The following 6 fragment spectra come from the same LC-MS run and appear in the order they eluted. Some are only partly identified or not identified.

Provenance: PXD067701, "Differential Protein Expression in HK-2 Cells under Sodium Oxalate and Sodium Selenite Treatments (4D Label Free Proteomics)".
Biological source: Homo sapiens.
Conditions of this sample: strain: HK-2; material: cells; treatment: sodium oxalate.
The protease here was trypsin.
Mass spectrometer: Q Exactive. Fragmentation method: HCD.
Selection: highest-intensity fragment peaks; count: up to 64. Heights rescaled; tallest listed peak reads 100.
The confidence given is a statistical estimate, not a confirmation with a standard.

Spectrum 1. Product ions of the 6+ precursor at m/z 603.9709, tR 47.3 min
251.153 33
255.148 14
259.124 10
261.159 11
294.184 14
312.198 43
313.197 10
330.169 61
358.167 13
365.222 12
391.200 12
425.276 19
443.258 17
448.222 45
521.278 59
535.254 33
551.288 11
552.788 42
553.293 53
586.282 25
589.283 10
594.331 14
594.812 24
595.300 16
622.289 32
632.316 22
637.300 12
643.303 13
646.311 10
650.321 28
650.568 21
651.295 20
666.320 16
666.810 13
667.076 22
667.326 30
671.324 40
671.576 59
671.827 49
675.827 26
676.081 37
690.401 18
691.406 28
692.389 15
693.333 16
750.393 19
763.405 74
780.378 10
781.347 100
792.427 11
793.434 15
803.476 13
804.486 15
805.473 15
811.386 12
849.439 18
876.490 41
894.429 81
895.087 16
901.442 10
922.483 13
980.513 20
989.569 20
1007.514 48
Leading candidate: LHTFESHKDEIFQVHWSPHNETILASSGTDR (90%)
Protein: Histone-binding protein RBBP7 (RBBP7, Q16576) | Measured neutral mass: 3617.782 Da
Annotation:
391.20 y3
448.22 y4
535.25 y5
622.29 y6
693.33 y7
632.32 y12^2
251.15 b2
980.51 b8
259.12 y5-H2O^2

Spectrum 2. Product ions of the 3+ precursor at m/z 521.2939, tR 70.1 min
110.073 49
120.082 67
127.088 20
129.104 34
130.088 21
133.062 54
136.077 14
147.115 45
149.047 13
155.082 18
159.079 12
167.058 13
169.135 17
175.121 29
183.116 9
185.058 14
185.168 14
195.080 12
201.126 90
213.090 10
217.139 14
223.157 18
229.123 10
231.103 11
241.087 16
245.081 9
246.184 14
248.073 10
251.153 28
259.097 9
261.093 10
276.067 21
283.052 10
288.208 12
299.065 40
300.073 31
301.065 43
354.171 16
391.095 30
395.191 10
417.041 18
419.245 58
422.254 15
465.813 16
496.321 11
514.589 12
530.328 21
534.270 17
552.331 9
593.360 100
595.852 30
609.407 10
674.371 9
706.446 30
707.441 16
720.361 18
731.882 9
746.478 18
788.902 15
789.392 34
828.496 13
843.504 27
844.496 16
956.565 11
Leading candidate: EELMEALHLHLVK (90%)
Protein: Tumor necrosis factor alpha-induced protein 2 (TNFAIP2, Q03169) | Measured neutral mass: 1560.860 Da
Annotation:
147.12 y1
246.18 y2
496.32 y4
609.41 y5
746.48 y6
465.81 y8^2
530.33 y9^2
595.85 y10^2
259.10 b2
129.10 y1-H2O
130.09 y1-NH3
241.09 b2-H2O
354.17 b3-H2O
231.10 a2
110.07 immonium H
Further peaks fit a co-eluting peptide: DC(+57.02)DINDDEFLHLPAHLR (4+), giving y1 175.12, b2 276.07, y2 288.21, b3 391.10, y5 593.36, y6 706.45, y7 843.50

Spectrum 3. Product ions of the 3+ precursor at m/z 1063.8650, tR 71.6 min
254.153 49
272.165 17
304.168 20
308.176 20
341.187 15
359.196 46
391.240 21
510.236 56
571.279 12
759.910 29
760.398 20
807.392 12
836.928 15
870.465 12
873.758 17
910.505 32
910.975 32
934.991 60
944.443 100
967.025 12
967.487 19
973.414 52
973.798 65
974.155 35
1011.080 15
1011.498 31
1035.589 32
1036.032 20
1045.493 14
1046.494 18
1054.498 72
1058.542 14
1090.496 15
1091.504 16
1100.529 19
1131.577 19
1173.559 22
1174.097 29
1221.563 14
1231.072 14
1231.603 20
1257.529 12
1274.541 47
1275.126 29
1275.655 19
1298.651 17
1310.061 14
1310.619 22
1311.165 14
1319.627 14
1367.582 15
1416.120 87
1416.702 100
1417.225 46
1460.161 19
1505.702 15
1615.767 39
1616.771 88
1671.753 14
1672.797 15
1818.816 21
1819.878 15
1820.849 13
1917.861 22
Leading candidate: ASLSPDASDFEHITAETPSRPLSSTSNPFK (60%)
Measured neutral mass: 3188.573 Da
Annotation:
391.24 y3
759.91 y14^2
967.03 y18^2
272.17 b3
359.20 b4
571.28 b6
1257.53 b12
1671.75 b16
254.15 b3-H2O
341.19 b4-H2O
973.41 b10-H2O

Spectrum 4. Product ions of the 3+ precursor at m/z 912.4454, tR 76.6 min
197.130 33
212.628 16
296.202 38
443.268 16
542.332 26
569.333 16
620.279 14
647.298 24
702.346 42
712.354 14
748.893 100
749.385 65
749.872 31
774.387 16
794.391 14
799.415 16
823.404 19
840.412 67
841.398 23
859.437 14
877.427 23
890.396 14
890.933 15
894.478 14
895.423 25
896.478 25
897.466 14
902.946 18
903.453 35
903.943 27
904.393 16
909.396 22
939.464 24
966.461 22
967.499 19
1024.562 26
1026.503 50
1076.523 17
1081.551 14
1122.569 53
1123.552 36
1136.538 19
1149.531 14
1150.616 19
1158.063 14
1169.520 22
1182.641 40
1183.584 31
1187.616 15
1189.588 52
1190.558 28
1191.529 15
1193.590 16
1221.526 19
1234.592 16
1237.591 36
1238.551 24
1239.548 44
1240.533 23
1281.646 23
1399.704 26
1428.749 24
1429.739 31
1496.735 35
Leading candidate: GDHSHLFDSKDPPIYSVGAFENFR (90%)
Protein: RNA-binding protein 12B (RBM12B, Q8IXT5) | Measured neutral mass: 2734.314 Da
Annotation:
712.35 y5
840.41 y7
939.46 y8
1026.50 y9
1189.59 y10
1399.70 y12
1496.74 y13
748.89 y13^2
647.30 b6
909.40 b8
1239.55 b11
620.28 b11^2
1221.53 b11-H2O
890.40 b16-NH3^2

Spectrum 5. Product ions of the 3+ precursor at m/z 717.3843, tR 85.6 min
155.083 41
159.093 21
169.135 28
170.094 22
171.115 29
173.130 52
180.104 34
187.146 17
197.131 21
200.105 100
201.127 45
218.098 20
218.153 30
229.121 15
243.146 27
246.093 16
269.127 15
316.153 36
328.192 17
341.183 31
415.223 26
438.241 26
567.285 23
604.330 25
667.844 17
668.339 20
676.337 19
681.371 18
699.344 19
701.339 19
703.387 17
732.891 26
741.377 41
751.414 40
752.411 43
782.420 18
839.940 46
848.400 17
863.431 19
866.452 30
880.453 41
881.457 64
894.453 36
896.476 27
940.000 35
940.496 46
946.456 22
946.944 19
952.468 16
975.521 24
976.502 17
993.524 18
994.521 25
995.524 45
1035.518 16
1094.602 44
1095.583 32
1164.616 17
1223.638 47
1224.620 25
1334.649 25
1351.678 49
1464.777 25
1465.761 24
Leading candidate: AGAASLDVIQEVEYVKEEAK at M+1 (90%)
Measured neutral mass: 2149.131 Da (M+1 peak)
Annotation:
218.15 y2
604.33 y5
703.39 y6
866.45 y7
995.52 y8
1094.60 y9
1223.64 y10
1351.68 y11
676.34 y11^2
1464.78 y12
732.89 y12^2
782.42 y13^2
839.94 y14^2
896.48 y15^2
940.00 y16^2
975.52 y17^2
200.11 b3
201.13 y2-NH3
1334.65 y11-NH3
667.84 y11-NH3^2
316.15 int(SLD)
328.19 int(LDV)
415.22 int(SLDV)
940.50 y16^2 M+1

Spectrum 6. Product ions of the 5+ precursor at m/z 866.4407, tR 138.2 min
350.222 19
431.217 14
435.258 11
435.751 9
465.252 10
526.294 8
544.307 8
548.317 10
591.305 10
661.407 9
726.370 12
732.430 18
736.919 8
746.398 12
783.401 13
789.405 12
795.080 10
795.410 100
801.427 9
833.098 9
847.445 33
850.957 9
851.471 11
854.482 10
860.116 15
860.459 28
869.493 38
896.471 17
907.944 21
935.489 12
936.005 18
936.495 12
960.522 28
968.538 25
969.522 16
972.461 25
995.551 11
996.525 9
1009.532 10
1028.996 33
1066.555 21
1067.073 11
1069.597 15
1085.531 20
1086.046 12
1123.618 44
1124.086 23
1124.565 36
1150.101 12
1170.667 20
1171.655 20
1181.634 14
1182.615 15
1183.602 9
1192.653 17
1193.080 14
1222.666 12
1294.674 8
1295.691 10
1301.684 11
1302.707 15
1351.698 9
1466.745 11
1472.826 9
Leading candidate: WQHLADLADFALAM(+15.99)KDTLTNINNQSFNNFM(+15.99)LRIGMNK (30%); alternatively SRSAGDRWVDHKPASNM(+15.99)QTETVMQPHVPHAITVSVANEK at M+1 (15%); alternatively WQHLADLADFALAM(+15.99)KDTLTNINNQSFNNFMLRIGM(+15.99)NK (15%)
Measured neutral mass: 4327.167 Da
Annotation (first sequence):
1086.05 y18^2
935.49 b8
972.46 b17^2
1029.00 b18^2
1193.08 b21^2
936.50 b8 M+1